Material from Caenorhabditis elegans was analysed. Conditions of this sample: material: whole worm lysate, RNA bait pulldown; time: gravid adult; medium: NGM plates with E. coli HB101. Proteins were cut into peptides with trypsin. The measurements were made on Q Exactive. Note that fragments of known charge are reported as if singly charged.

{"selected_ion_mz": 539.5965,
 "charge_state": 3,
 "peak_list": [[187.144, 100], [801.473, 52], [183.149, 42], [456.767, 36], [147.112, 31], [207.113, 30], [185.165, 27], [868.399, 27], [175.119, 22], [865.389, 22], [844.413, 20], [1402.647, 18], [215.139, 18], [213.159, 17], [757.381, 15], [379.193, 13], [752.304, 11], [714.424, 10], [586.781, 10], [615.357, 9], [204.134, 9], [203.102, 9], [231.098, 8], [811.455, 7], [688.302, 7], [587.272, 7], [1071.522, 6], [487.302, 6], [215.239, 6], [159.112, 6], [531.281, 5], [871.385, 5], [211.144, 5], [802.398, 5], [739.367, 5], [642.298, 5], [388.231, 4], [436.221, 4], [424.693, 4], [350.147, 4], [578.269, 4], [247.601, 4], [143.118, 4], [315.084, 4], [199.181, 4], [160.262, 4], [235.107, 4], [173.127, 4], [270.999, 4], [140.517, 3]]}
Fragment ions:
- 147.112: y1 +K
- 204.134: y2 +G
- 871.385: y8
- 586.781: y11 2+ +TSL
- 1402.647: y13 +TE
- 215.139: b2 +TL
- 578.269: y11-NH3 2+
- 642.298: y12-H2O 2+
- 187.144: a2
Potential peptides:
1) TLTETSLSHNAEEGK (confidence 90%)
Elemental formula: C66H109N19O28
Matched intensity: 29%
Protein: Importin subunit alpha-2 (ima-2, P91276)
Residues the ladder does not order: T1-L2, T3-E4, T5-L7, S8-E13